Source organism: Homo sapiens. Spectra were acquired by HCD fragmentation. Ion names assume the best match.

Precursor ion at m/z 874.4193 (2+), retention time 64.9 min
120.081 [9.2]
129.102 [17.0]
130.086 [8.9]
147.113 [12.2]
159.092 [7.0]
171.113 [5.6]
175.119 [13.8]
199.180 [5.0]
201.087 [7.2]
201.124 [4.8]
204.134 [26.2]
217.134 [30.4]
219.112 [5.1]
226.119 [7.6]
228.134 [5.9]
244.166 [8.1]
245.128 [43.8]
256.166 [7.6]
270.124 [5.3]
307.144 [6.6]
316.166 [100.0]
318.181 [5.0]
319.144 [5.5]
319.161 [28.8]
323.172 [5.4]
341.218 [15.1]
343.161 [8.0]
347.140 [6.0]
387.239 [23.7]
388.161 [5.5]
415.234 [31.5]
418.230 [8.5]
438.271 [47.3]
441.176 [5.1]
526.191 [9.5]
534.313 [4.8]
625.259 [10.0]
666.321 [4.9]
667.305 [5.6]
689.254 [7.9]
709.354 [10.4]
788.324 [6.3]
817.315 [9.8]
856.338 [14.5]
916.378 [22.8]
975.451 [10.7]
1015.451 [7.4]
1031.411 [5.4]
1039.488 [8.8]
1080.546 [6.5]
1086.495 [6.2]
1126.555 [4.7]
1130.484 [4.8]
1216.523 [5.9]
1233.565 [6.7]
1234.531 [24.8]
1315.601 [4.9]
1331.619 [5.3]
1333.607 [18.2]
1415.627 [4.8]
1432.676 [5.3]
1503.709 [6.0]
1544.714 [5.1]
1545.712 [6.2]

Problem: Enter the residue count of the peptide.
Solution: Residues: 16.

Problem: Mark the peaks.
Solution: 147.113 is y_1 +K; 204.134 is y_2 +G; 319.161 is y_3 +N(+0.98); 418.230 is y_4 +V; 709.354 is y_6 +YQ; 975.451 is y_8 +HE; 1234.531 is y_11 +GSD; 1333.607 is y_12 +V; 667.305 is y_12(2+); 1432.676 is y_13 +V; 1503.709 is y_14 +A; 245.128 is b_2 +PF; 316.166 is b_3 +A; 415.234 is b_4 +V; 1039.488 is b_10; 1544.714 is b_14; 129.102 is y_1-H2O; 130.086 is y_1-NH3; 1216.523 is y_11-H2O; 1315.601 is y_12-H2O; 217.134 is a_2; 387.239 is a_4; 171.113 is internal-AV; 219.112 is internal-FA; 228.134 is internal-QV; 256.166 is internal-VVG; 318.181 is internal-FAV; 343.161 is internal-QVN(+0.98); 120.081 is Imm-F; 1545.712 is b_14+i

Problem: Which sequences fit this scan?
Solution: PFAVVGSDHEYQVN(+0.98)GK
Posterior probability: 99%

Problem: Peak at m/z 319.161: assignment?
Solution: It is y_3 at m/z 319.161: the last 3 residues (NGK), charge 1+.

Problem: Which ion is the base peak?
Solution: m/z 316.166 represents b_3, namely the first 3 residues (PFA), charge 1+.

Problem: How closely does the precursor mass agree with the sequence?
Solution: +1.6 ppm, based on a calculated m/z of 874.4179.